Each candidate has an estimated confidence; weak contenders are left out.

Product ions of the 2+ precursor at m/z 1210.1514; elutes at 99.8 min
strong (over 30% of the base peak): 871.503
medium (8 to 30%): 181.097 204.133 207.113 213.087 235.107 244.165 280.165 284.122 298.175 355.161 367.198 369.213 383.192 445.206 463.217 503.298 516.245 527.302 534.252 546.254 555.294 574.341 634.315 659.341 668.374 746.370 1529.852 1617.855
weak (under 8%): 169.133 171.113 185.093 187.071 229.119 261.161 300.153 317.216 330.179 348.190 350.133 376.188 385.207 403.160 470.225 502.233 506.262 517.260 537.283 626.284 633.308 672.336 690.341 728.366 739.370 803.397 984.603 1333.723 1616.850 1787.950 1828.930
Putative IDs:
1. SFLDAVGLSPVGEYIPSLAWIGK (99%)
PTMs: none | Formula: C115H175N25O32 | Monoisotopic mass: 2418.2835 Da | Share of listed intensity explained: 73% | Cleavages seen: 14 of 22 | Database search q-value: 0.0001 | Order not fixed by the main ion series: S1-F2, V6-G7, P10-V11, G12-Y14, P16-L18, G22-K23
Fragment matches:
| m/z | ion |
|---|---|
| 171.113 | internal AV |
| 185.093 | internal SP |
| 187.071 | internal DA |
| 204.133 | y2 |
| 207.113 | a2 |
| 229.119 | internal LD |
| 235.107 | b2 |
| 261.161 | internal FL |
| 280.165 | internal LSP-H2O |
| 298.175 | internal LSP |
| 300.153 | internal LDA |
| 317.216 | y3 |
| 330.179 | b3-H2O |
| 348.190 | b3 |
| 350.133 | internal GEY |
| 369.213 | internal PSLA |
| 376.188 | internal FLD |
| 383.192 | internal PVGE |
| 445.206 | b4-H2O |
| 463.217 | b4 |
| 503.298 | y4 |
| 506.262 | a5 |
| 516.245 | b5-H2O |
| 534.252 | b5 |
| 546.254 | internal PVGEY |
| 555.294 | internal PSLAW |
| 574.341 | y5 |
| 659.341 | internal PVGEYI |
| 668.374 | internal PSLAWI |
| 672.336 | b7-H2O |
| 690.341 | b7 |
| 871.503 | y8 |
| 984.603 | y9 |
| 1333.723 | y12 |
| 1529.852 | y14 |
| 1616.850 | y15 |
| 1617.855 | y15 M+1 |

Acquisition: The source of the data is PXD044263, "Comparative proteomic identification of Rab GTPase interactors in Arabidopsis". The sample was prepared from Arabidopsis thaliana. Conditions of this sample: strain: Col-0; material: roots; treatment: naphthyl acetic acid; dose: 5 µM; time: 3 days after treatment (17 days growth); medium: 0.3x Murashige and Skoog, 1% sucrose, liquid; extract: anti-GFP co-immunoprecipitation of crosslinked microsomes. Cleavage enzyme: trypsin. The instrument was Q Exactive.